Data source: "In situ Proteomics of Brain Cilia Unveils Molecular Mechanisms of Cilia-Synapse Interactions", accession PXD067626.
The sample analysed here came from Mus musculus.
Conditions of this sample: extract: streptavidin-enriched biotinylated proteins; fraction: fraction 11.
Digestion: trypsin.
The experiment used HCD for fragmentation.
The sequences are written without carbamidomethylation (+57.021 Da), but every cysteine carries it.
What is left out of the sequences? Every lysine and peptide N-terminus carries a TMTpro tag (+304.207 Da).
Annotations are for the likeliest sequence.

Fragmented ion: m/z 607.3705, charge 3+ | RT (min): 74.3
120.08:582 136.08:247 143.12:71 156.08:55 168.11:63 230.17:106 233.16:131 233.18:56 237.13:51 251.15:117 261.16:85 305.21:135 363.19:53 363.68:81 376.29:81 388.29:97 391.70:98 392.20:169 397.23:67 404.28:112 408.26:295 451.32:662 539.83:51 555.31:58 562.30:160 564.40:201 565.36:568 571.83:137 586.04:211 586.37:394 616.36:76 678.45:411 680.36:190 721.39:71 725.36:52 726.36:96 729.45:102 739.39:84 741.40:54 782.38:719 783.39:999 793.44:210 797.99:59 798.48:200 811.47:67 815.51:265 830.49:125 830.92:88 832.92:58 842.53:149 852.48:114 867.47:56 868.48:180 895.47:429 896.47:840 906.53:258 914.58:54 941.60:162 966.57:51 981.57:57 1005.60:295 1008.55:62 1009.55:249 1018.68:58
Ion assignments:
ion	m/z
y1	451.32
y2	565.36
y3	678.45
y4	815.51
y4 2+	408.26
y5	914.58
b1	404.28
b3	680.36
b4	793.44
b5	906.53
b6	1005.60
b7 2+	571.83
y4-NH3	798.48
b3-CH4SO	616.36
b4-CH4SO	729.45
b5-CH4SO	842.53
b6-CH4SO	941.60
a1	376.29
prec-CH4SO 3+	586.04
tag ion	305.21
prec-CH4SO 3+ M+1	586.37
Leading candidate: VM[+15.9949]ELLVHLNK
Confidence: 99%
PTMs: oxidation on M2; Molecular formula: C70[13C]14H144N16[15N]4O21S; Calculated monoisotopic mass: 1819.0887 Da; Matched intensity: 41%; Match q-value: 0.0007; From protein: Proteasome adapter and scaffold protein ECM29 (Ecpas, Q6PDI5); Protein positions: 52-61; Observed mass: 1819.090 Da; Order taken from the database: M2-E3